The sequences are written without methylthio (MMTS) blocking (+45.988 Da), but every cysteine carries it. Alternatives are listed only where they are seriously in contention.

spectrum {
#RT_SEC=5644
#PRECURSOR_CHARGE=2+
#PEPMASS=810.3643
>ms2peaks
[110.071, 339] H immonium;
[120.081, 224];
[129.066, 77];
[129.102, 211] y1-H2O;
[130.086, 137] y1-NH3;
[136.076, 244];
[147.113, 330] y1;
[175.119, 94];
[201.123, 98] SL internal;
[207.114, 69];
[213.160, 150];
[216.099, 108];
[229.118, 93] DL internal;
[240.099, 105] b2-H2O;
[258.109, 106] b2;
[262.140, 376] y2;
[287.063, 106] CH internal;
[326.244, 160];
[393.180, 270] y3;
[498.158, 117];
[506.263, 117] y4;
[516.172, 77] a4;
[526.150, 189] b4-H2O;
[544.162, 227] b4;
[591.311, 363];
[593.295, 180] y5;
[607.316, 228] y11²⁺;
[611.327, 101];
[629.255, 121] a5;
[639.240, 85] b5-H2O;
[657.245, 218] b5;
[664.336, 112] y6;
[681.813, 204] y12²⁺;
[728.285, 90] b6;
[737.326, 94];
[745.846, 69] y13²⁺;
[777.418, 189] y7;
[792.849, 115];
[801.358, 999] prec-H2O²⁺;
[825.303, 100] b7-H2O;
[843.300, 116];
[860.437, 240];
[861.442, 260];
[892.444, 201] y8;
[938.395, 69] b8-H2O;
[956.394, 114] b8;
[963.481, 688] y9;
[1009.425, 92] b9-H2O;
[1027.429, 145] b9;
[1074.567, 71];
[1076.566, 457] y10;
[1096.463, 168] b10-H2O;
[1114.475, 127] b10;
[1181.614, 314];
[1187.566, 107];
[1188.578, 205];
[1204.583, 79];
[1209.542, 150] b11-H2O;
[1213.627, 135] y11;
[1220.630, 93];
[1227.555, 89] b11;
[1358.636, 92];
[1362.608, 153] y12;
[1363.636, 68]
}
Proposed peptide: EQCHLADLASLMDK - secure, 99%
Mods: only the fixed ones; Molecular formula: C66H110N18O23S3; Precursor error: -0.8 ppm; Explained intensity: 69%; Backbone bonds with an ion: 13 of 13

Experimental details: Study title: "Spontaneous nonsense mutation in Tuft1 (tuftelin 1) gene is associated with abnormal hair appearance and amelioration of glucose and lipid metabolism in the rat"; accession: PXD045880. Sample organism: Rattus norvegicus. Digest: trypsin. The instrument in this experiment was Orbitrap Exploris 480; ions were fragmented by HCD.